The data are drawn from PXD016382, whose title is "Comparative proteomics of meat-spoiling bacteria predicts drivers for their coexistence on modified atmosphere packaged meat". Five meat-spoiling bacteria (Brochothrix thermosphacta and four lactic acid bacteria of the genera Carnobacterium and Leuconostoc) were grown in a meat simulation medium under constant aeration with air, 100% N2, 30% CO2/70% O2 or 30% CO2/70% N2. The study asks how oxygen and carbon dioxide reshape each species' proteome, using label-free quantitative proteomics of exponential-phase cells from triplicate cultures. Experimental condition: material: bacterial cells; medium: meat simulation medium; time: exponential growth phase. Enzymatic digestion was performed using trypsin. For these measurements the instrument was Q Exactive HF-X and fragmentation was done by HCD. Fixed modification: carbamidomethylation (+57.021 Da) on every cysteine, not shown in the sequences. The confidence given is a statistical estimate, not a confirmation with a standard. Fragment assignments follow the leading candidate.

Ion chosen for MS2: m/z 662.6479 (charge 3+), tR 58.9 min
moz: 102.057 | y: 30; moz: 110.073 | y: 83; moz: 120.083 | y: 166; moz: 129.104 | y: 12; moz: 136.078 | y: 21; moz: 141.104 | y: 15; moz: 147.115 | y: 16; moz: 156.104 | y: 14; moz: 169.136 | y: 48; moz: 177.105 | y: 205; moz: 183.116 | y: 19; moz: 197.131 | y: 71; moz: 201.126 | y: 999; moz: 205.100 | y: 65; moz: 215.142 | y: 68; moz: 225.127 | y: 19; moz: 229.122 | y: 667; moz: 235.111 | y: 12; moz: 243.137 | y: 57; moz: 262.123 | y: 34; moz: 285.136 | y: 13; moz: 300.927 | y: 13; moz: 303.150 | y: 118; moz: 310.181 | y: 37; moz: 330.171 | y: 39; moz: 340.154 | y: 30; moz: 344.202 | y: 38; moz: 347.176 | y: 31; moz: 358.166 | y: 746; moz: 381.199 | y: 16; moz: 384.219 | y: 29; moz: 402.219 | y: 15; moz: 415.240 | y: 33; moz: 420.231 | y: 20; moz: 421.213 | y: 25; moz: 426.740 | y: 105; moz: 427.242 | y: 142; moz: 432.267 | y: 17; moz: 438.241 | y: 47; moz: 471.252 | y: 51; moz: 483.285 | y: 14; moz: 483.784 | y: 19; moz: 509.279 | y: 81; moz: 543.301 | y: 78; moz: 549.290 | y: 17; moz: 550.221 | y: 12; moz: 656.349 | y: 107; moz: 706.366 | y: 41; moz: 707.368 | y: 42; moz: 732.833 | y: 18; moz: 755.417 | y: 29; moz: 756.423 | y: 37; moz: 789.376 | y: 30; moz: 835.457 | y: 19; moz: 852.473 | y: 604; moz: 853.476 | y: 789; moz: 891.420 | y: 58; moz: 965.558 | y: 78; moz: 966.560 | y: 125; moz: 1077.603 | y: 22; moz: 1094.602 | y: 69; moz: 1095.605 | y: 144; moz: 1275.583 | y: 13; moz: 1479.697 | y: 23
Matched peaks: 177.105: a2, 120.083: immonium F, 303.150: y2, 110.073: immonium H, 205.100: b2, 891.420: y15^2+, 262.123: b3, 102.057: immonium E, 789.376: y13^2+, 732.833: y12^2+, 549.290: y4, 402.219: y3, 285.136: y2-H2O
Proposed peptides:
1. GFGFIEREDGDDVFVHF, 90%
Modifications: none
Calculated mass: 1984.8955 Da
Precursor error: +13.2 ppm
Explained intensity: 13%
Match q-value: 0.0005
From protein: Cold-shock protein (cspC, A0A1D2KNC0)
Protein positions: 14-30
Termini: one end was not made by the enzyme